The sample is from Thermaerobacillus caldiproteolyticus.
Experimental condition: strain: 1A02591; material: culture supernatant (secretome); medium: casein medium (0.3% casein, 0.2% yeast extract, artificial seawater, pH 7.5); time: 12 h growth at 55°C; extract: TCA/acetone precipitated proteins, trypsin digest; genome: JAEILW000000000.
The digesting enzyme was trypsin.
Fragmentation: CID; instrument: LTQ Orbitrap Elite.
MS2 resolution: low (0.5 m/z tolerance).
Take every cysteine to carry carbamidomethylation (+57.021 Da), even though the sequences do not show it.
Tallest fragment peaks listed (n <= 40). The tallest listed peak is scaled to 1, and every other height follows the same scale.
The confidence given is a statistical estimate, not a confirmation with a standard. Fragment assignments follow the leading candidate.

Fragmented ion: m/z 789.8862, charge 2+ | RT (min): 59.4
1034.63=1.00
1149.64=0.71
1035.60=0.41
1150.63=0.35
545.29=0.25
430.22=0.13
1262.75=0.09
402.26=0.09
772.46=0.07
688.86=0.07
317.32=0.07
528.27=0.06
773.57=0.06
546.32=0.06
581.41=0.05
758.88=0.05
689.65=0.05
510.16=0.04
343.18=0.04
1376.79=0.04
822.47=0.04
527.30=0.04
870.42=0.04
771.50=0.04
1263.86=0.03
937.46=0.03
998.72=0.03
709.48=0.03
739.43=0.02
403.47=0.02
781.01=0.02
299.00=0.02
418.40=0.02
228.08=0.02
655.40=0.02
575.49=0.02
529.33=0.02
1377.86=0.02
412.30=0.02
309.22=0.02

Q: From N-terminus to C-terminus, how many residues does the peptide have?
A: It has 14 residues.

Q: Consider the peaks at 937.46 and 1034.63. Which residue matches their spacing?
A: Difference 97.17, in line with proline (P) (residue mass 97.05).

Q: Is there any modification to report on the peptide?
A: Negative.

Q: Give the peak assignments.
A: {"y4": 418.40, "y5 +Y": 581.41, "y6 +Q": 709.48, "y7 +L": 822.47, "y8 +D": 937.46, "y9 +P": 1034.63, "y10 +D": 1149.64, "y11 +I": 1262.75, "y12 +N": 1376.79, "y12^2+": 688.86, "b3 +TTN": 317.32, "b4 +I": 430.22, "b5 +D": 545.29, "b8 +PDL": 870.42, "b9 +Q": 998.72, "b4-H2O": 412.30, "b5-H2O": 527.30, "b5-NH3": 528.27, "a4": 402.26, "parent-H2O^2+": 781.01, "b5-NH3 13C": 529.33, "b5 13C": 546.32, "y9 13C": 1035.60, "y10 13C": 1150.63, "y11 13C": 1263.86, "y12 13C": 1377.86}

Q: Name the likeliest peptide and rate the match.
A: TTNIDPDLQYEAAK
Estimated probability: 0.99

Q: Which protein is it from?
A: Osmoprotectant transport system substrate-binding protein (HNR31_003633, A0A7V9ZAD5), residues 191 to 204.

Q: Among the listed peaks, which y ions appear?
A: y4, y5, y6, y7, y8, y9, y10, y11 and y12.

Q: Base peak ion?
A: m/z 1034.63: y9, the last 9 residues (PDLQYEAAK), charge 1+.